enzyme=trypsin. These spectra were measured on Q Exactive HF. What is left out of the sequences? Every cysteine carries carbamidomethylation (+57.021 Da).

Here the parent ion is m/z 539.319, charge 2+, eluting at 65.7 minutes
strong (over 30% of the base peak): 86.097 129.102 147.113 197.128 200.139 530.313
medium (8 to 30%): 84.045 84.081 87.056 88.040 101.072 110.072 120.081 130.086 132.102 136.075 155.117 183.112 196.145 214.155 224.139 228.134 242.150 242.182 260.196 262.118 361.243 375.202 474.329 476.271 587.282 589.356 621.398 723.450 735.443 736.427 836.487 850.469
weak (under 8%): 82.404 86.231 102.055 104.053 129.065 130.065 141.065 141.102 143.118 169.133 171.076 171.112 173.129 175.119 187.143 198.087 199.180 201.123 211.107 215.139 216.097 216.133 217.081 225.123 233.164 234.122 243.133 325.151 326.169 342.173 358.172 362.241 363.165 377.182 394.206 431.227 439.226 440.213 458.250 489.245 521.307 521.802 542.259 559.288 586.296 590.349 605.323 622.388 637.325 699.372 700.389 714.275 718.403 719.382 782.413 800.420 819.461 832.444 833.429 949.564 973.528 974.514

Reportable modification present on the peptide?
No modification to report.

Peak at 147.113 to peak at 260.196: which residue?
Difference 113.083, in line with leucine or isoleucine (L/I) (residue mass 113.084).

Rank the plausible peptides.
QLTNFITLK, 99%

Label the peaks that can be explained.
84.045 -> imm. Q-NH3, 84.081 -> imm. K-NH3, 86.097 -> imm. L/I, 87.056 -> imm. N, 101.072 -> a1, 120.081 -> imm. F, 129.102 -> y1-H2O, 130.086 -> y1-NH3, 147.113 -> y1, 187.143 -> int(LT-CO), 197.128 -> int(LT-H2O), 198.087 -> int(TN-H2O), 214.155 -> a2, 215.139 -> int(LT), 216.097 -> int(TN), 224.139 -> b2-H2O, 225.123 -> b2-NH3, 234.122 -> int(NF-CO), 242.150 -> b2, 260.196 -> y2, 262.118 -> int(NF), 326.169 -> b3-NH3, 361.243 -> y3, 363.165 -> int(TNF), 375.202 -> int(NFI), 439.226 -> b4-H2O, 440.213 -> b4-NH3, 474.329 -> y4, 530.313 -> parent-H2O++, 586.296 -> b5-H2O, 587.282 -> b5-NH3, 621.398 -> y5, 735.443 -> y6, 819.461 -> y7-NH3, 836.487 -> y7, 949.564 -> y8
Probable co-eluting peptide: NLNFIKSEL, charge 2, m/z 539.30; its peaks: 132.102 -> y1, 228.134 -> b2, 476.271 -> y4, 489.245 -> b4, 589.356 -> y5, 736.427 -> y6, 850.469 -> y7